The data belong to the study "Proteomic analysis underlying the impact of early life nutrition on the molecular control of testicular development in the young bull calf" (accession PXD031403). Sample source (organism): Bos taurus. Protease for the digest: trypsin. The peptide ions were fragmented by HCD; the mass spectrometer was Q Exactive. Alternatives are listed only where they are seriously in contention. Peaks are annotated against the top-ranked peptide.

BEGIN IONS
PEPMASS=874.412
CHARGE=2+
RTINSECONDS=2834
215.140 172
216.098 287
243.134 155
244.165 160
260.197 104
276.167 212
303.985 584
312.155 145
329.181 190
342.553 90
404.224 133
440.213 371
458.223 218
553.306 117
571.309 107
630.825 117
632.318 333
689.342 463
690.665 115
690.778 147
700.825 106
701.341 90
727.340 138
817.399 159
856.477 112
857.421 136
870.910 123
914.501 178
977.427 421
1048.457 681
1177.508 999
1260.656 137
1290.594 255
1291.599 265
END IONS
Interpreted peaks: 215.140 a2; 216.098 int. SQ; 243.134 b2; 276.167 y2; 312.155 b3-H2O; 329.181 int. LSQ; 404.224 y3; 440.213 b4-H2O; 458.223 b4; 571.309 b5; 632.318 y5; 689.342 y6; 700.825 y12-H2O++; 817.399 y7; 977.427 y8; 1048.457 y9; 1177.508 y10; 1290.594 y11; 1291.599 y11 isotope
Leading candidate: ELSQIEAC(cam)QGPMQTR
P(correct): 0.99
Molecular formula: C70H118N22O26S2 | Monoisotopic mass: 1746.8029 Da | Matched intensity: 71% | Bonds covered: 10 of 14 | Order taken from the database: E1-L2, S3-Q4, P11-M12, T14-R15